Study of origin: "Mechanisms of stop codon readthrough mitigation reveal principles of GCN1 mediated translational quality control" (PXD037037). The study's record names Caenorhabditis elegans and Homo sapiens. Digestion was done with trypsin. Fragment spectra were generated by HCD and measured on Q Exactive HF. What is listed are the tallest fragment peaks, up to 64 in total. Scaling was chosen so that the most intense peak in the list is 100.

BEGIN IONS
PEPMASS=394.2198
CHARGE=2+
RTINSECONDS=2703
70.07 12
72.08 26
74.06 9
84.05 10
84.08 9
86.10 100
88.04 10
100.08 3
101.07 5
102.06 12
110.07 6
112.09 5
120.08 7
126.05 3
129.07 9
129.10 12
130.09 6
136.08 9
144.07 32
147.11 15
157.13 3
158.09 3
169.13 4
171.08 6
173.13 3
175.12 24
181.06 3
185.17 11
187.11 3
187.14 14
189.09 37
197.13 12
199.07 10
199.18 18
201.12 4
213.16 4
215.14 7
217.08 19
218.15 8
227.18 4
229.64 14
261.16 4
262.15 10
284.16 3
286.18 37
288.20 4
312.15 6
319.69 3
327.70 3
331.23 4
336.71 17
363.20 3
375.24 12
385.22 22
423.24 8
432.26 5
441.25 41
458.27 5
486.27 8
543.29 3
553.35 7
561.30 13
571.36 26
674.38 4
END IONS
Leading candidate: ESLPVSR
P(correct): 85%
Other possibilities: none of these (prob. 15%)
Formula: C33H58N10O12
Monoisotopic mass: 786.4236 Da
Share of listed intensity explained: 60%
Backbone bonds with an ion: 4 of 6
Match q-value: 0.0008
Protein match: VASt domain-containing protein (CELE_ZC328.3, H2L0J6)
Organism: Caenorhabditis elegans
Observed mass: 786.425 Da
Order taken from the database: E1-S2, P4-V5
What each peak is:
86.10 → Imm-L/I
441.25 → y4-NH3
286.18 → y5++
189.09 → a2
72.08 → Imm-V
571.36 → y5
175.12 → y1
385.22 → prec-H2O++
217.08 → b2
229.64 → y4++
70.07 → Imm-P
102.06 → a1
197.13 → internal-PV
84.05 → Imm-E-H2O
199.07 → b2-H2O
262.15 → y2
553.35 → y5-H2O
312.15 → b3-H2O
112.09 → Imm-R-NH3
458.27 → y4
169.13 → internal-PV-CO
201.12 → internal-SL
173.13 → internal-SL-CO
158.09 → y1-NH3
284.16 → internal-PVS
187.11 → internal-VS